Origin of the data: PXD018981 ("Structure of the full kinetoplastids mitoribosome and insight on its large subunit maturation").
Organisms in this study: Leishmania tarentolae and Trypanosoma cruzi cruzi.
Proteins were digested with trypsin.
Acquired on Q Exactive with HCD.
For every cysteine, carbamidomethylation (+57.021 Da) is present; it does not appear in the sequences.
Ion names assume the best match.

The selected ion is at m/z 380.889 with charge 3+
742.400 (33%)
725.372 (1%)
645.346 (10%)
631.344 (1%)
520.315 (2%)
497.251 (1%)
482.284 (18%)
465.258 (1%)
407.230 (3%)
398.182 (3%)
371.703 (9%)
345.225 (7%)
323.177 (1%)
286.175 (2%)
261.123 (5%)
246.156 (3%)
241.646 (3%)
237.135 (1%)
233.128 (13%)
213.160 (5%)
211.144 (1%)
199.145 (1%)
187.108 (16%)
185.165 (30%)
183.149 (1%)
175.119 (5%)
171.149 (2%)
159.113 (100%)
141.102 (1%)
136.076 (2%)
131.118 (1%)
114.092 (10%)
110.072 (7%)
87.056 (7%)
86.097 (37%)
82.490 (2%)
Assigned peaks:
86.10  imm L/I
110.07  imm H
136.08  imm Y
159.11  a2
171.15  internal-VV-CO
175.12  y1
183.15  internal-IP-CO
185.17  internal-VI-CO
187.11  b2
199.15  internal-VV
211.14  internal-IP
213.16  internal-VI
233.13  internal-PY-CO
237.14  internal-HV
241.65  y4++
246.16  y2
261.12  internal-PY
286.18  b3
323.18  y5++
345.23  y3
371.70  y6++
398.18  internal-PYH
465.26  y4-NH3
482.28  y4
497.25  internal-PYHV
645.35  y5
725.37  y6-NH3
742.40  y6
Call: SVVIPYHVAR
Certainty: 99%
Elemental formula: C53H85N15O13
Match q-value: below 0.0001
Protein match: GTP-binding protein-like protein (LtaPh_2602600, A0A640KJ98)
Protein positions: 531-540
Species: Leishmania tarentolae
Order not fixed by the main ion series: S1-V2